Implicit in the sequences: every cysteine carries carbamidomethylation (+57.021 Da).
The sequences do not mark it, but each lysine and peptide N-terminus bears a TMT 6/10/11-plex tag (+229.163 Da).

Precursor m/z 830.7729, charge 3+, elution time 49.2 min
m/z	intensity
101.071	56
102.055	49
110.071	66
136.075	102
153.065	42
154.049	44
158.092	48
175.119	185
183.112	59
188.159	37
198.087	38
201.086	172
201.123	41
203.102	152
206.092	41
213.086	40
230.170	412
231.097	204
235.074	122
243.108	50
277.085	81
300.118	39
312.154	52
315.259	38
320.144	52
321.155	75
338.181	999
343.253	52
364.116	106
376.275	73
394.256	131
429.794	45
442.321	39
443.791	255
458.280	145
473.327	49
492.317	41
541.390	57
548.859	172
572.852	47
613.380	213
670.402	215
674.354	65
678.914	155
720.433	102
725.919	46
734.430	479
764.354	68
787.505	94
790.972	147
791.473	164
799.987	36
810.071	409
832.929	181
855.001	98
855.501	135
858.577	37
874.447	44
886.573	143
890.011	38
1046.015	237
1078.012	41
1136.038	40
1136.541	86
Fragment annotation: 320.144 = y3+; 787.505 = b3+; 394.256 = b3++; 886.573 = b4+; 443.791 = b4++; 492.317 = b5++; 548.859 = b6++; 613.380 = b7++; 670.402 = b8++; 734.430 = b9++; 790.972 = b10++; 855.001 = b11++; 201.086 = y2-H2O+; 725.919 = b9-NH3++; 890.011 = b12-NH3++; 858.577 = a4+; 364.116 = int SM(ox)E; 101.071 = Q immonium; 102.055 = E immonium; 230.170 = whole tag; 791.473 = b10++ 13C; 855.501 = b11++ 13C
Best match: AKEVPLENQLQSM(ox)EVTEA
Estimated confidence: very high
Alternative assignments: none
Mods: oxidation on M13 | Formula: C101[13C]8H182N24[15N]2O37S | Monoisotopic mass: 2489.3089 Da | Source protein: Serine--tRNA ligase, cytoplasmic (Sars1, P26638) | Residues: 495-512 | Species: Mus musculus

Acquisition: Species sampled: Mus musculus. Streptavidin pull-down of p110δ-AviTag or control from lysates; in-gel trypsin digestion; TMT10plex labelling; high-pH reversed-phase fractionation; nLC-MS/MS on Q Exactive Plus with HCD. The sample: material: CD4+ T cell blasts; extract: streptavidin affinity purification; mixed: p110δ-AviTag vs control pull-down, unstimulated vs TCR-stimulated. Enzyme: trypsin. The peptide ions were fragmented by HCD; the mass spectrometer was Q Exactive Plus.